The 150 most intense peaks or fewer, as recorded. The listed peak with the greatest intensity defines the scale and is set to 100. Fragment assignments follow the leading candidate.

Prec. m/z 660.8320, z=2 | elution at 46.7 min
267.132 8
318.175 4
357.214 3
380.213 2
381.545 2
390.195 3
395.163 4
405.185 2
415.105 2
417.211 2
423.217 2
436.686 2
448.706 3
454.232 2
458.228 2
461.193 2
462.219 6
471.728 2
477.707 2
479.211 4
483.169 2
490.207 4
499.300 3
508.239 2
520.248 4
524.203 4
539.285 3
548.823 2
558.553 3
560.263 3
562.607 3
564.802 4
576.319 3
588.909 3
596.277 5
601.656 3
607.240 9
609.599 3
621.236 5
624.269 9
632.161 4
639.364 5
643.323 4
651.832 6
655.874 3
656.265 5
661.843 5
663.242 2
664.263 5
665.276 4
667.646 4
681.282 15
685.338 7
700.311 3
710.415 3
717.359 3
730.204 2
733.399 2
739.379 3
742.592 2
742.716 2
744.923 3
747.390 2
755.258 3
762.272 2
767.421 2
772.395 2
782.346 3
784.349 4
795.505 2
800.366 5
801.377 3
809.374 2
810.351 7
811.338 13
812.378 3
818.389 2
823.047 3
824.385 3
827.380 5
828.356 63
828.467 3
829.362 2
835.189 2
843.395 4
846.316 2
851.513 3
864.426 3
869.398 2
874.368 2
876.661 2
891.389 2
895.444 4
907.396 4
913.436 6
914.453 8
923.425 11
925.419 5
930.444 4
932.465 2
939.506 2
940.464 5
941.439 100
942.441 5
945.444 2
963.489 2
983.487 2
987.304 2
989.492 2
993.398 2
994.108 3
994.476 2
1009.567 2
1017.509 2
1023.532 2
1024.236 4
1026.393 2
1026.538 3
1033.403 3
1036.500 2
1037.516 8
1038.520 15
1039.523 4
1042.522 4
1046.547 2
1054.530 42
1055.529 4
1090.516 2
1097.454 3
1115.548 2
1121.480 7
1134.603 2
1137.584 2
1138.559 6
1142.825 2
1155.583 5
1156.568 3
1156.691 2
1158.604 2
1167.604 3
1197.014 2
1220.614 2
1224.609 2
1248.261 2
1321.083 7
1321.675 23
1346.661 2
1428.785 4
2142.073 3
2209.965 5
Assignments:
267.13  y2
318.18  internal-GFI
380.21  y3
395.16  b3
462.22  b8-H2O++
596.28  a5
607.24  b5-NH3
624.27  b5
664.26  b6-NH3
665.28  b6-NH3 iso1
681.28  b6
800.37  a7
801.38  a7 iso1
810.35  b7-H2O
811.34  b7-NH3
828.36  b7
829.36  b7 iso1
913.44  a8
923.43  b8-H2O
941.44  b8
942.44  b8 iso1
1026.54  a9
1036.50  b9-H2O
1054.53  b9
1055.53  b9 iso1
1155.58  b10
1156.57  b10 iso1
Proposed peptides:
1. QEHTQGFIITF (near certain, 99%)
Modifications: none | Elemental formula: C61H89N15O18 | Calculated mass: 1319.6510 Da | Mass error: -1.2 ppm | Matched intensity: 46% | Protein: DNA repair protein RAD51 homolog 3 (RAD51C, O43502) | Protein positions: 93-103 | Protein's organism: Homo sapiens | Stretches of unproven order: Q1-H3, T4-Q5

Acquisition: The sample under study is from Homo sapiens. Digestion enzyme: none used. Measurements were performed with Bruker Daltonics timsTOF series as the instrument.